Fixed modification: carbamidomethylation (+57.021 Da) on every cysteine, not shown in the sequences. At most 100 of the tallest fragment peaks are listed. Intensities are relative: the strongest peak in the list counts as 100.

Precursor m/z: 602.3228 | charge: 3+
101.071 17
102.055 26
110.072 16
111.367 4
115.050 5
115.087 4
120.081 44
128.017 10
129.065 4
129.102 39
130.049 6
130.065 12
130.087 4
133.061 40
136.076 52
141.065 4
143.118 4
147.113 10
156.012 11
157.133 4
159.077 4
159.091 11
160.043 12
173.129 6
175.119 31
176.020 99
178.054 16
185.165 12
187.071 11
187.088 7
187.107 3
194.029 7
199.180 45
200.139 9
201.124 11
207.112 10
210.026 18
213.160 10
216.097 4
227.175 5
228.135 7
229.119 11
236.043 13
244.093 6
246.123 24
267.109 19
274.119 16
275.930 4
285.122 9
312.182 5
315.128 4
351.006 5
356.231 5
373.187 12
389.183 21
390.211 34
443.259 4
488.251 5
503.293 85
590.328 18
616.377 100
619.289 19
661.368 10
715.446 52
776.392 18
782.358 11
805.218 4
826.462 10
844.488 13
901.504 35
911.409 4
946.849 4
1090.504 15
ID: KAGVSFADQGEVLINTR - confident
Calculated mass: 1803.9479 Da
Precursor error: -0.7 ppm
Explained intensity: 43%
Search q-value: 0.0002
Neutral mass: 1803.947 Da
Annotated peaks: 175.119: y1 | 390.211: y3 | 503.293: y4 | 616.377: y5 | 715.446: y6 | 844.488: y7 | 901.504: y8 | 200.139: b2 | 356.231: b4 | 443.259: b5 | 590.328: b6 | 661.368: b7 | 776.392: b8 | 1090.504: b11 | 373.187: y3-NH3 | 228.135: internal-AGV | 315.128: internal-ADQ | 101.071: imm. Q | 102.055: imm. E | 120.081: imm. F

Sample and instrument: Digestion enzyme: trypsin. Acquisition instrument: Orbitrap Fusion. The peak lists were processed by MaxQuant, which moves fragments of known charge to their 1+ m/z.